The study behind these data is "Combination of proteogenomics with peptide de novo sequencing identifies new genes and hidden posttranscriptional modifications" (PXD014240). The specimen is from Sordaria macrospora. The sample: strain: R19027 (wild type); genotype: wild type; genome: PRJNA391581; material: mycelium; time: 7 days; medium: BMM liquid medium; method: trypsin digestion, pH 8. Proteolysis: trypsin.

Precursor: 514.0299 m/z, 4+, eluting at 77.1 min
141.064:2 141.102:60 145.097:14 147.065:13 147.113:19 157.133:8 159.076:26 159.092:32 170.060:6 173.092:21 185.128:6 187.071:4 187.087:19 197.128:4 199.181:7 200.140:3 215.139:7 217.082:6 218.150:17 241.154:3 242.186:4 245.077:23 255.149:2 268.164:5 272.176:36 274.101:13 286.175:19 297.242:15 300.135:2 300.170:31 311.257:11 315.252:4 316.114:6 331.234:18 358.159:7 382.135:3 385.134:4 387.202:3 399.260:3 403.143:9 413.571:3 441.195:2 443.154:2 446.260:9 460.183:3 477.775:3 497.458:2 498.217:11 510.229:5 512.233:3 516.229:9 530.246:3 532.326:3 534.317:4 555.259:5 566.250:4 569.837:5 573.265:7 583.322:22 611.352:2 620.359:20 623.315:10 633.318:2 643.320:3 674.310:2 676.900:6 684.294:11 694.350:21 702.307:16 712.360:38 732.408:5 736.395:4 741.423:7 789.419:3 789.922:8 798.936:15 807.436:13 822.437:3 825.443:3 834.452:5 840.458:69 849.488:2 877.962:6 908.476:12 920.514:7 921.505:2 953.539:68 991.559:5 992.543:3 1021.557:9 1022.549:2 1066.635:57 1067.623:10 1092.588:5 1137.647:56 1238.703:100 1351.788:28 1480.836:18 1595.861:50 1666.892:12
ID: LWSADEITALLKEHDLAK (almost certain)
Molecular formula: C93H149N23O29
Calculated monoisotopic mass: 2052.0892 Da
Error: +0.7 ppm
Explained intensity: 69%
Bond coverage: 15 of 17
From protein: Proteasome subunit alpha type (SMACR_06967, A0A8S8ZLQ7)
Species: Sordaria macrospora
Stretches of unproven order: L1-W2, T8-A9
Explained peaks: {"y1": 147.113, "y2": 218.150, "y3": 331.234, "y4": 446.260, "y5": 583.322, "y6": 712.360, "y7": 840.458, "y8": 953.539, "y9": 1066.635, "y11": 1238.703, "y11^3": 413.571, "y12": 1351.788, "y13": 1480.836, "y14": 1595.861, "y15": 1666.892, "b2": 300.170, "b3": 387.202, "b5": 573.265, "b6": 702.307, "y2-18": 200.140, "y6-18": 694.350, "y7-18": 822.437, "y13-17^2": 732.408, "y14-17^2": 789.922, "y15-17^2": 825.443, "b5-18": 555.259, "b6-18": 684.294, "a2": 272.176, "a6": 674.310, "internal-SA-18": 141.064, "internal-TA-28": 145.097, "internal-AL-28": 157.133, "internal-SA": 159.076, "internal-TA": 173.092, "internal-AL": 185.128, "internal-AD": 187.071, "internal-IT-18": 197.128, "internal-IT": 215.139, "internal-DE-28": 217.082, "internal-LK": 242.186, "internal-DE": 245.077, "internal-ITA-18": 268.164, "internal-SAD": 274.101, "internal-ITA": 286.175, "internal-ADE": 316.114, "internal-DEI": 358.159, "internal-EHD": 382.135, "internal-ITAL": 399.260, "internal-SADE": 403.143, "internal-WSAD": 460.183, "internal-KEHD": 510.229, "Imm-W": 159.092}